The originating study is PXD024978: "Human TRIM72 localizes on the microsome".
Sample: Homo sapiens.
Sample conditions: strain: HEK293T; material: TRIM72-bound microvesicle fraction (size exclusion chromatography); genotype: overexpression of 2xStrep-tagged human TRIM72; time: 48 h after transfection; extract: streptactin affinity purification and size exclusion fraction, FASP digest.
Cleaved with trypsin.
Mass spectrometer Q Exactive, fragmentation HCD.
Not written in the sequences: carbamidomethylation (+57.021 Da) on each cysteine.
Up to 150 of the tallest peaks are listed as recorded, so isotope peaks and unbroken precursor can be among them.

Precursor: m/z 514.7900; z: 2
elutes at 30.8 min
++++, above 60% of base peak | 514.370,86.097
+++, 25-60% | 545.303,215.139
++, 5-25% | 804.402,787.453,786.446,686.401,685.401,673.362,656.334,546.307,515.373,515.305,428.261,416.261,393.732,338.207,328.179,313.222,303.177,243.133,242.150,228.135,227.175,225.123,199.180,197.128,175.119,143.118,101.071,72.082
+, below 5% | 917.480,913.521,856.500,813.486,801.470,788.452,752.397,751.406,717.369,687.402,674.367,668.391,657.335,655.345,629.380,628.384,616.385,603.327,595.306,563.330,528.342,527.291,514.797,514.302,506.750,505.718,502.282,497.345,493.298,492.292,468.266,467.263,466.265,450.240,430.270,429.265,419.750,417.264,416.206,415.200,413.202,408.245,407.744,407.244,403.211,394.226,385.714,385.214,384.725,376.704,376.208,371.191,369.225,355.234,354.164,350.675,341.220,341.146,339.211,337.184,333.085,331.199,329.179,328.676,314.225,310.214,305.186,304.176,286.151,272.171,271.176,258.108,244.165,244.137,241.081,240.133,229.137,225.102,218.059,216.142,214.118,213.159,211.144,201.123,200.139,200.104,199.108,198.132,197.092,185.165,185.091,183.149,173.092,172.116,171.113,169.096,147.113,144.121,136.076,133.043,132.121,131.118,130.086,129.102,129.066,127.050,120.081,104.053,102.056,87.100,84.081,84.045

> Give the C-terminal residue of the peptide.
Arginine, symbol R.

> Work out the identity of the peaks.
175.119 y1 +R, 303.177 y2 +Q, 416.261 y3 +I, 545.303 y4 +E, 673.362 y5 +Q, 337.184 y5²⁺, 786.446 y6 +L, 243.133 b2 +EI, 286.151 y2-NH3, 527.291 y4-H2O, 655.345 y5-H2O, 656.334 y5-NH3, 328.179 y5-H2O²⁺, 384.725 y6-H2O²⁺, 385.214 y6-NH3²⁺, 225.123 b2-H2O, 338.207 b3-H2O, 466.265 b4-H2O, 595.306 b5-H2O, 102.056 a1, 215.139 a2, 242.150 int(LQ), 258.108 int(QE), 355.234 int(ILQ), 371.191 int(LQE), 84.045 E-H2O immonium, 86.097 L/I immonium, 101.071 Q immonium, 87.100 L/I immonium 13C, 216.142 a2 13C, 244.137 b2 13C, 339.211 b3-H2O 13C, 385.714 y6-NH3²⁺ 13C, 417.264 y3 13C, 546.307 y4 13C, 657.335 y5-NH3 13C, 674.367 y5 13C, 787.453 y6 13C, 788.452 y6 13C2

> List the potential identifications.
EILQEIQR
Match probability: 98%
Runners-up: n/a
Likely co-fragmented peptide: LLSNTVMPR (2+), giving 227.175 b2, 272.171 y2, 403.211 y3, 502.282 y4, 603.327 y5, 717.369 y6, 804.402 y7, 917.480 y8